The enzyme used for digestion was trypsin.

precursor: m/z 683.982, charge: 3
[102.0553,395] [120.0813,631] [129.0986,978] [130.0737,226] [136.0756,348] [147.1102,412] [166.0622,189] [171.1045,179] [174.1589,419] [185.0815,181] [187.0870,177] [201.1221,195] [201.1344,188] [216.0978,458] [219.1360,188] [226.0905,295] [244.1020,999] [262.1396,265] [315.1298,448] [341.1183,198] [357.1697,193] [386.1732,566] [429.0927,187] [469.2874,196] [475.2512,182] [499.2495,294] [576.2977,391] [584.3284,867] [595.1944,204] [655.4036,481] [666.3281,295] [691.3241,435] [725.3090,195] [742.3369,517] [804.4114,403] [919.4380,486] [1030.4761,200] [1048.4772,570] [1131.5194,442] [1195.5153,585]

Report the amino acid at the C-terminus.
K = lysine.

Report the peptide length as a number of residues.
A total of 18 residues.

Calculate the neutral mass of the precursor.
Evaluating 3 × (m/z − 1.00728) gives 2048.924 Da.

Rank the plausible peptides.
NEAAINEIM(+15.99)EDLDTNVDK [99%]

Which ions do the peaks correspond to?
1195.5153 = y10 | 1048.4772 = y9 | 742.3369 = b7 | 919.4380 = y8 | 216.0978 = a2 | 315.1298 = b3 | 1131.5194 = y10-CH4SO | 691.3241 = y6 | 147.1102 = y1 | 804.4114 = y7 | 102.0553 = immonium E | 576.2977 = y5 | 499.2495 = b5 | 262.1396 = y2 | 1030.4761 = y9-H2O | 725.3090 = b7-NH3 | 475.2512 = y4

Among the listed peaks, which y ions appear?
y1, y2, y4, y5, y6, y7, y8, y9 and y10.

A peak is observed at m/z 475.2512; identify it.
mz=475.2512; ion=y4; description=the last 4 residues (NVDK), charge 1+